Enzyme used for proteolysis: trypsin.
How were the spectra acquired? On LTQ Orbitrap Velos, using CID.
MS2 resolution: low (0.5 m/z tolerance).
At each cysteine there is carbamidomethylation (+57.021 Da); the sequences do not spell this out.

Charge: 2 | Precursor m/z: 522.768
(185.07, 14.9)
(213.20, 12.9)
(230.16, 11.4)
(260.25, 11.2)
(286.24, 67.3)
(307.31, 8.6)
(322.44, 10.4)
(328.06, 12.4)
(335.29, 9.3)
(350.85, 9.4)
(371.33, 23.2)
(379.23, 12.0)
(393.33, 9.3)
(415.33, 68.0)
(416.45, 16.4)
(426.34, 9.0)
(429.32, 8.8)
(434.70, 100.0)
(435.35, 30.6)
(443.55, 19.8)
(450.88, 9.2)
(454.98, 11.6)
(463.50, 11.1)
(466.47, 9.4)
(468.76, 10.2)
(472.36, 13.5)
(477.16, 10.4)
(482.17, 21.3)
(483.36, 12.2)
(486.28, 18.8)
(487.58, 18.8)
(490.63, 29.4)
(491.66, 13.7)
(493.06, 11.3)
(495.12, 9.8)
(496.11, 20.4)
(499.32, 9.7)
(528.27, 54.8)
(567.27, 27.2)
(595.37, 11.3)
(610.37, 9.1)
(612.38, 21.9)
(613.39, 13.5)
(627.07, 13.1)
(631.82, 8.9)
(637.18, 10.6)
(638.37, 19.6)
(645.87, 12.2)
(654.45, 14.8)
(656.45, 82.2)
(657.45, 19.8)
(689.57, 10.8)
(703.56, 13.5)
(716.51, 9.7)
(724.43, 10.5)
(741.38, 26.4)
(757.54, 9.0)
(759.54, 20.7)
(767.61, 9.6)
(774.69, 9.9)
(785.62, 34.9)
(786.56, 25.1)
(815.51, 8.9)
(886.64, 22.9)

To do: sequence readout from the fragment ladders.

Converting the precursor at m/z 522.768 (2+) to neutral mass gives 1043.521 Da.

The y ladder begins at 19.018 (water plus a proton) and is read from the C-terminus:
y ion 185.07: +166.05 = an unassigned stretch
y ion 286.24: +101.17 = T
y ion 415.33: +129.09 = E
y ion 528.27: +112.94 = L/I
y ion 656.45: +128.18 = K/Q
y ion 785.62: +129.17 = E
y ion 886.64: +101.02 = T
Beyond the last y ion, up to the whole peptide (MH+): 157.89 = possibly A + S, or G + T

b series, reading in from the N-terminus, initial value a proton (1.007):
b ion 260.25: +259.24 = possibly C(+57.02) + V, or K/Q + M
b ion 759.54: +499.29 = an unassigned stretch
Gap from the last b ion to MH+ - H2O: 266.98 = an unassigned stretch

Result: [157.89]TE(K/Q)LET[166.05], incomplete where a mass is shown. I and L are not distinguished.

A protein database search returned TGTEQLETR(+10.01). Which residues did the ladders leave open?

The gap of 157.89 is TG, calculated 158.069.
The gap of 166.05 is R(+10.01), calculated 166.109.
The peptide's calculated mass is 1043.512 Da.

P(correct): 99%
Explained peaks: y1 = 185.07, b3 = 260.25, y2 = 286.24, b4-18 = 371.33, y3 = 415.33, y3+i = 416.45, b5-18 = 499.32, y4 = 528.27, b6-18 = 612.38, y5 = 656.45, y5+i = 657.45, b7-18 = 741.38, b7 = 759.54, y6 = 785.62, y7 = 886.64